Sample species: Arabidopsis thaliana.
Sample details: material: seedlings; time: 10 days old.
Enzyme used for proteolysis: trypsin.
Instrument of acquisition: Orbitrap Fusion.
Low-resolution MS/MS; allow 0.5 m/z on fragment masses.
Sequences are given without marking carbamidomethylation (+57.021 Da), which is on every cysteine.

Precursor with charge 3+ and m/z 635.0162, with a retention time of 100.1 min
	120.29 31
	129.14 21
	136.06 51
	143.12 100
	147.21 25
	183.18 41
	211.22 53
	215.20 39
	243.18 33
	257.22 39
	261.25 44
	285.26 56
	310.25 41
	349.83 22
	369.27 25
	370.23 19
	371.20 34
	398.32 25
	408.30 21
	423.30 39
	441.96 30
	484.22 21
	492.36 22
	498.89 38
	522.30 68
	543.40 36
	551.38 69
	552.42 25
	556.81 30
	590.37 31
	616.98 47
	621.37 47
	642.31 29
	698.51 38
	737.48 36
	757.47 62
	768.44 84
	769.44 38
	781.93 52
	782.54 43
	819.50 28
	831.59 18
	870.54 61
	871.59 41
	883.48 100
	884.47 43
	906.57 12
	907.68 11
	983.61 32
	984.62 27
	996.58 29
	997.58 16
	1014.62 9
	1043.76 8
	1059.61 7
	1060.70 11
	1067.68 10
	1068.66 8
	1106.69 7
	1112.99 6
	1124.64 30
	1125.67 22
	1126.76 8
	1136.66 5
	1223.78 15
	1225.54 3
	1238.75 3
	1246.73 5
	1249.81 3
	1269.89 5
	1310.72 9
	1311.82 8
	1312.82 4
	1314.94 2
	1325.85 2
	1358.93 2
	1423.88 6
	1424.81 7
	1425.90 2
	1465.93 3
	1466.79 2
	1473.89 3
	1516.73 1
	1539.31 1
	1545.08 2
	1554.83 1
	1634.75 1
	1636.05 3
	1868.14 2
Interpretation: GIPLVLSVGALDM[+15.9949]VNFGGK
Est. probability: 0.99
Elemental formula: C86H143N21O25S; Error: -0.9 ppm; Bond coverage: 14 of 18; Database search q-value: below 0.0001; Neutral mass: 1902.027 Da; Order taken from the database: G1-P3, L4-V5
Identified fragments:
imm. F 120.29
y1-H2O 129.14
a2 143.12
y1 147.21
y3-H2O 243.18
y3 261.25
y4 408.30
y9^2 498.89
y5 522.30
y6 621.37
b13^2 642.31
y7 768.44
y7 iso1 769.44
y8 883.48
y8 iso1 884.47
y9 996.58
y9 iso1 997.58
y10 1067.68
y10 iso1 1068.66
y11-H2O 1106.69
y11 1124.64
y11 iso1 1125.67
y12 1223.78
y13 1310.72
y13 iso1 1311.82
y14 1423.88
y16 1636.05